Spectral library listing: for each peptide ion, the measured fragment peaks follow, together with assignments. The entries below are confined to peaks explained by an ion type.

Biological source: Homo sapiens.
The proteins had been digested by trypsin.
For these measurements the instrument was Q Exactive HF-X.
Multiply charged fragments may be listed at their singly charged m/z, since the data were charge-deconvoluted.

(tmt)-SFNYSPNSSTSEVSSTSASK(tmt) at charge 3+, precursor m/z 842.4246
136.076|9 <imm(Y)>,171.077|15 <int. ST-H2O>,189.087|7 <int. ST>,212.103|26 <int. PN>,217.082|9 <int. SE>
230.171|82 <cleaved tag>,281.125|9 <int. SPN-H2O>,299.136|17 <int. SPN>,376.276|27 <y1>,463.309|44 <y2>
464.272|7 <b2>,534.346|29 <y3>,578.315|29 <b3>,621.378|33 <y4>,713.384|15 <a4>
722.426|14 <y5>,741.378|44 <b4>,800.416|12 <a5>,809.458|14 <y6>,810.398|18 <b5-H2O>
828.411|100 <b5>,896.491|29 <y7>,1039.507|14 <b7>,1126.539|17 <b8>
Confidence: 90%